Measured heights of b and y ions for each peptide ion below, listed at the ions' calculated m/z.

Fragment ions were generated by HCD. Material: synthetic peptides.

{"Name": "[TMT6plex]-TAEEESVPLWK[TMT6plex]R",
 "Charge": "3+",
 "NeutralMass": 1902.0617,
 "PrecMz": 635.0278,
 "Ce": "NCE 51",
 "MZ": [175.119,266.692,331.218,359.732,402.255,464.800,531.298,532.377,660.340,718.456,789.383,831.540,876.415,928.593,975.483,1027.661,1114.693],
 "rel": [94,1,64,2,63,8,100,5,76,4,43,2,22,13,3,1,2],
 "label": ["y1+","y2++","b1+","y3++","b2+","y5++","b3+","y2+","b4+","y3+","b5+","y4+","b6+","y5+","b7+","y6+","y7+"]}

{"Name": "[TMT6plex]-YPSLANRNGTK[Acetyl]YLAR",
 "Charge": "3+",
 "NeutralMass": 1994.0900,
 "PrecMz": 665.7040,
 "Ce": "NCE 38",
 "MZ": [175.119,246.156,359.240,393.234,490.286,516.295,522.303,560.815,573.317,577.318,601.828,617.836,652.351,653.355,690.402,692.409,709.897,737.404,753.413,761.440,801.939,818.936,850.478,875.482,910.996,964.521],
 "rel": [98,14,11,83,3,13,16,5,4,28,2,3,18,5,29,13,4,46,7,17,100,35,22,25,21,22],
 "label": ["y1+","y2+","y3+","b1+","b2+","b7++","y4+","y9++","b8++","b3+","b9++","y10++","b10++","y11++","b4+","y5+","y12++","b11++","y13++","b5+","y14++","b12++","y7+","b6+","b14++","y8+"]}

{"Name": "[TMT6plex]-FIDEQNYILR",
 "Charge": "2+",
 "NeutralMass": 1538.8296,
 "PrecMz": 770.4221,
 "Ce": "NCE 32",
 "MZ": [175.119,288.203,377.239,401.287,490.323,564.350,605.350,678.393,734.392,806.452,862.451,935.495,976.494,1050.521,1139.557,1163.605,1252.641,1365.725],
 "rel": [63,8,53,7,27,18,100,7,30,28,22,95,51,38,42,44,24,23],
 "label": ["y1+","y2+","b1+","y3+","b2+","y4+","b3+","y5+","b4+","y6+","b5+","y7+","b6+","y8+","b7+","y9+","b8+","b9+"]}

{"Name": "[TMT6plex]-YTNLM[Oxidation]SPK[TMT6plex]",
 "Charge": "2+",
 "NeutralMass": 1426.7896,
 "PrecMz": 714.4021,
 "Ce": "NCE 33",
 "MZ": [376.276,393.234,473.328,494.281,560.361,608.324,707.396,721.408,820.480,868.444,934.523,955.476,1035.571],
 "rel": [23,48,100,23,39,30,34,39,6,12,12,10,14],
 "label": ["y1+","b1+","y2+","b2+","y3+","b3+","y4+","b4+","y5+","b5+","y6+","b6+","y7+"]}

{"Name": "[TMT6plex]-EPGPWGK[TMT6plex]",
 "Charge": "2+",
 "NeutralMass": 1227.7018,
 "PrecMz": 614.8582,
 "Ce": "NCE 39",
 "MZ": [358.718,359.213,376.276,387.229,433.297,435.755,456.266,513.287,619.377,716.429,773.451,796.419,870.503],
 "rel": [19,100,11,4,30,10,4,5,8,11,9,1,38],
 "label": ["y4++","b1+","y1+","y5++","y2+","y6++","b2+","b3+","y3+","y4+","y5+","b5+","y6+"]}

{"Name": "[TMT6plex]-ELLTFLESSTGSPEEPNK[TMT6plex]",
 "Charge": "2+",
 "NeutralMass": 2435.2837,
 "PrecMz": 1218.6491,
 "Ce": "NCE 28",
 "MZ": [359.213,376.276,472.297,490.319,585.381,587.371,686.429,716.414,833.497,942.509,946.581,1029.541,1075.624,1086.563,1162.656,1187.611,1249.688,1274.643,1350.735,1361.675,1407.757,1490.717,1494.789,1603.801,1720.884,1750.870,1849.927],
 "rel": [12,11,20,3,33,100,24,23,28,69,30,9,32,22,17,14,9,16,9,26,7,15,30,8,5,4,7],
 "label": ["b1+","y1+","b2+","y2+","b3+","y3+","b4+","y4+","b5+","y6+","b6+","y7+","b7+","y8+","b8+","y9+","b9+","y10+","b10+","y11+","b11+","y12+","b12+","y13+","b14+","y14+","b15+"]}

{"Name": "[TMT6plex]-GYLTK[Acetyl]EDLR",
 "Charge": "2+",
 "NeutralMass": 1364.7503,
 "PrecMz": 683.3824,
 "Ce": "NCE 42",
 "MZ": [175.119,287.192,288.203,403.230,450.255,532.273,563.339,664.387,702.378,803.426,834.492,916.510,963.535,1078.562,1079.573],
 "rel": [68,26,100,13,36,3,25,18,4,5,6,4,4,11,10],
 "label": ["y1+","b1+","y2+","y3+","b2+","y4+","b3+","b4+","y5+","y6+","b5+","y7+","b6+","b7+","y8+"]}

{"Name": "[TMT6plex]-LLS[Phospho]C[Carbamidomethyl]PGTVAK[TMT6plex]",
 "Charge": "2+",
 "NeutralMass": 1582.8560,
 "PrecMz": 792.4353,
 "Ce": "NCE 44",
 "MZ": [343.254,376.276,447.313,456.338,546.381,647.429,704.450,801.503],
 "rel": [100,68,47,29,16,8,6,28],
 "label": ["b1+","y1+","y2+","b2+","y3+","y4+","y5+","y6+"]}

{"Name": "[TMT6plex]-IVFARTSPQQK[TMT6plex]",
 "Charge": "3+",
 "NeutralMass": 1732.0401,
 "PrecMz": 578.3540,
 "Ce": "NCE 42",
 "MZ": [316.700,343.254,365.226,376.276,408.768,442.323,459.292,502.808,504.334,537.317,551.335,572.835,589.391,615.364,632.393,646.370,660.428,679.393,695.904,729.446,816.478,917.525,1004.609,1073.626,1229.720,1390.800],
 "rel": [2,100,22,85,17,82,3,6,63,2,1,5,55,30,23,8,26,4,25,56,14,13,2,2,2,3],
 "label": ["y3++","b1+","y4++","y1+","b5++","b2+","b6++","b7++","y2+","y7++","b8++","y8++","b3+","b9++","y3+","y9++","b4+","b10++","y10++","y4+","y5+","y6+","b7+","y7+","b9+","y10+"]}

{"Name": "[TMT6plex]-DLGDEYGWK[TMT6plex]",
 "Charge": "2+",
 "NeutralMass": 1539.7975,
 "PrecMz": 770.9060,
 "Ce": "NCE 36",
 "MZ": [345.197,376.276,458.281,515.303,562.355,619.377,630.330,759.372,782.440,911.482,922.436,979.457,1026.509,1083.531,1165.536,1196.615],
 "rel": [80,56,25,13,25,48,100,49,40,52,28,35,10,28,15,32],
 "label": ["b1+","y1+","b2+","b3+","y2+","y3+","b4+","b5+","y4+","y5+","b6+","b7+","y6+","y7+","b8+","y8+"]}

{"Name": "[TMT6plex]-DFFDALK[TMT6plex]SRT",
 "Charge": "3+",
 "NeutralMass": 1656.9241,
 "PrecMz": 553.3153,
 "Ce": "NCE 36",
 "MZ": [120.066,345.197,363.199,417.274,452.793,492.266,510.306,583.840,639.334,648.374,657.374,691.890,754.361,825.398,938.482],
 "rel": [2,13,3,2,100,10,3,1,7,12,12,7,58,9,1],
 "label": ["y1+","b1+","y3+","y5++","y6++","b2+","y7++","y8++","b3+","b7++","y9++","b8++","b4+","b5+","b6+"]}

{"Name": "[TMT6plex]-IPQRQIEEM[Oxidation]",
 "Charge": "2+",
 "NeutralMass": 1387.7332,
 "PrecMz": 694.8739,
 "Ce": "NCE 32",
 "MZ": [166.053,295.096,343.254,362.737,426.766,483.308,523.750,547.830,568.366,612.351,724.467,965.609,1046.494,1094.652,1223.695],
 "rel": [10,3,100,12,8,6,4,38,8,50,4,3,86,6,4],
 "label": ["y1+","y2+","b1+","b4++","b5++","b6++","y8++","b7++","b3+","b8++","b4+","b6+","y8+","b7+","b8+"]}